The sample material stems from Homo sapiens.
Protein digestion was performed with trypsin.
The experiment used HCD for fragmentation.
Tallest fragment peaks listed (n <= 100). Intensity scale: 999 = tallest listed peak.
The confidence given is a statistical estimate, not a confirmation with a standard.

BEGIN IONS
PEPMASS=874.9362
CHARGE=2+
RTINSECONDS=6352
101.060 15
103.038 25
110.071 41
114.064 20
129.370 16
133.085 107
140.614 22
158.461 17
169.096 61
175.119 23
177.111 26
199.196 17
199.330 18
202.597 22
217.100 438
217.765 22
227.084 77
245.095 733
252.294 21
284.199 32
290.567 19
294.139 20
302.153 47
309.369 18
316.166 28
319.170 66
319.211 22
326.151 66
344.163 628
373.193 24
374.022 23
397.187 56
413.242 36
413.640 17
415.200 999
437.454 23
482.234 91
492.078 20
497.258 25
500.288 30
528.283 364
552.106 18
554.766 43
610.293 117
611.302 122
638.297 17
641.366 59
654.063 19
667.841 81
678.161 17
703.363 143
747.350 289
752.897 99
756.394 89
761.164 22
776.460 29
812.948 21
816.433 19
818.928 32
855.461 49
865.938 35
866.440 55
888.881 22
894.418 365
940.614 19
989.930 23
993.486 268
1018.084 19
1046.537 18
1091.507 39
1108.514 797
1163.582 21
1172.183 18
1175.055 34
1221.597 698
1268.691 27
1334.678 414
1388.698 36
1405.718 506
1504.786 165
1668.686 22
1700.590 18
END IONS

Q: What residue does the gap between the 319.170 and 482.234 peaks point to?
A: The interval measures 163.064 and matches tyrosine (Y), residue mass 163.063.

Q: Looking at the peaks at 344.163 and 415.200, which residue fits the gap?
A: Gap 71.037: alanine (A), residue mass 71.037.

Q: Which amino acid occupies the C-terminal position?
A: Arginine, i.e. R.

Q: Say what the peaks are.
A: 110.071 -> immonium H, 175.119 -> y1, 217.100 -> a2, 227.084 -> b2-H2O, 245.095 -> b2, 302.153 -> internal MVA, 316.166 -> a3, 319.170 -> y3, 326.151 -> b3-H2O, 344.163 -> b3, 397.187 -> b4-H2O, 415.200 -> b4, 482.234 -> y4, 500.288 -> a5, 528.283 -> b5, 554.766 -> y9^2, 610.293 -> y5, 611.302 -> y10^2, 641.366 -> b6, 667.841 -> y11^2, 703.363 -> y12^2, 747.350 -> y6, 752.897 -> y13^2, 756.394 -> b7, 855.461 -> b8, 865.938 -> p-H2O^2, 866.440 -> p-H2O^2+i, 894.418 -> y7, 993.486 -> y8, 1108.514 -> y9, 1221.597 -> y10, 1334.678 -> y11, 1388.698 -> y12-NH3, 1405.718 -> y12, 1504.786 -> y13

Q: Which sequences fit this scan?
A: (ac)-AMVALIDVFHQYSGR [0.99]

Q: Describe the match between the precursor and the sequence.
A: The computed m/z is 874.9431; the error is therefore -7.8 ppm.